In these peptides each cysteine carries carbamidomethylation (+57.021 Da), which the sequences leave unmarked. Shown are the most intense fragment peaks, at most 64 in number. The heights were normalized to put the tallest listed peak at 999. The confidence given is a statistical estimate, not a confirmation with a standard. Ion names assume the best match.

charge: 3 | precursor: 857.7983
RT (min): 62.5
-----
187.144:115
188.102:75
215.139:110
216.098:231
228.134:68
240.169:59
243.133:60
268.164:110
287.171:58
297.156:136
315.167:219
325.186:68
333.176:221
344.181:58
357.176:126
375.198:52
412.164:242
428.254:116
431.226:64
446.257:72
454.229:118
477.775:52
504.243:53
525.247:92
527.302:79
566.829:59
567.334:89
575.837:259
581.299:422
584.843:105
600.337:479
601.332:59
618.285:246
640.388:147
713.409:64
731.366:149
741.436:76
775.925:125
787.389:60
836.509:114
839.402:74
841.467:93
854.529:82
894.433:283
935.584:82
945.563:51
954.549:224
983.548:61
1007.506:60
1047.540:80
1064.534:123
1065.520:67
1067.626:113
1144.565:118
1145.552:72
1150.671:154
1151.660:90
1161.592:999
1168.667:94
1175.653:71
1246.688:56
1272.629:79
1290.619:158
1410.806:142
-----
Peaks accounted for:
| m/z | ion |
|---|---|
| 375.198 | y3 +NNK |
| 188.102 | y3^2+ |
| 504.243 | y4 +E |
| 618.285 | y5 +N |
| 731.366 | y6 +I |
| 894.433 | y7 +Y |
| 1007.506 | y8 +I |
| 1064.534 | y9 +G |
| 1161.592 | y10 +P |
| 581.299 | y10^2+ |
| 1290.619 | y11 +E |
| 216.098 | b2 +NT |
| 315.167 | b3 +V |
| 428.254 | b4 +I |
| 841.467 | b8 |
| 954.549 | b9 +I |
| 477.775 | b9^2+ |
| 1067.626 | b10 +I |
| 1168.667 | b11 +T |
| 584.843 | b11^2+ |
| 1410.806 | b13 +IE |
| 357.176 | y6-18^2+ |
| 1144.565 | y10-17 |
| 1272.629 | y11-18 |
| 297.156 | b3-18 |
| 1150.671 | b11-18 |
| 1151.660 | b11-17 |
| 575.837 | b11-18^2+ |
| 287.171 | a3 |
| 187.144 | int IT-28 |
| 215.139 | int IT |
| 228.134 | int IN |
| 243.133 | int IE |
| 268.164 | int PGI |
| 344.181 | int TIE |
| 431.226 | int PGIY |
Hits:
* NTVIKPGMIITIEPGIYINENNK (prob. 99%)
Molecular formula: C115H191N29O35S; Calculated mass: 2570.3778 Da; Intensity explained: 66%; Backbone bonds with an ion: 16 of 22; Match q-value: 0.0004; Taxon: Psylliodes chrysocephalus; Precursor neutral mass: 2570.373 Da; Residues whose order the peaks leave open: N1-T2, K5-M8, N21-K23

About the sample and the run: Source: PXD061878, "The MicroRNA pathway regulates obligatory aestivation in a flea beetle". Sample organism: Psylliodes chrysocephalus. Experimental condition: material: whole body, adult females (pool of 4). Enzymatic digestion was performed using trypsin. Data were collected with HCD fragmentation on Q Exactive.